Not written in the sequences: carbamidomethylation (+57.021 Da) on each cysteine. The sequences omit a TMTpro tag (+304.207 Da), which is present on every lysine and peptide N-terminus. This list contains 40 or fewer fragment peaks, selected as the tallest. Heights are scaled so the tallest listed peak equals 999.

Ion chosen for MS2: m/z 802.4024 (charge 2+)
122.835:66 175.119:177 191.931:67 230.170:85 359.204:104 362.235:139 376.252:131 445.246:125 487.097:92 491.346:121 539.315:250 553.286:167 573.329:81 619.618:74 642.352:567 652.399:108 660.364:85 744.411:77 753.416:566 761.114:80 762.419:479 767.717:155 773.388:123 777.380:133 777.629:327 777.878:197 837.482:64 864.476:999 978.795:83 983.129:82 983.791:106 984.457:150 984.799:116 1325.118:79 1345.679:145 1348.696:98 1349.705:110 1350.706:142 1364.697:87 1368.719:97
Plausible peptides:
* GPNS(+79.97)PPPGMPLR [0.90]
Modified residues: phosphorylation on S4 | Chemical formula: C61[13C]7H112N17[15N]2O21PS | Explained intensity: 36% | Cleavages seen: 4 of 11 | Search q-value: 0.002 | Organism: Mus musculus | Residues whose order the peaks leave open: P2-N3, P5-L11
Fragment matches: 175.119: y1, 362.235: b1, 573.329: b3, 642.352: b4-H3PO4, 753.416: parent-H3PO4²⁺, 864.476: y8

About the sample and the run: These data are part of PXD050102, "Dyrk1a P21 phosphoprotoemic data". The sample comes from Mus musculus. Whole brains snap-frozen, trypsin-digested, fractionated by solid-phase extraction; phosphopeptides enriched by site-specific antibody immunoaffinity (protein A beads); LC-MS/MS on Orbitrap Fusion. The sample: material: whole brain; time: postnatal day 21; extract: phosphopeptide immunoaffinity enrichment. Enzyme used for proteolysis: trypsin. Fragment spectra were generated by HCD and measured on Orbitrap Fusion.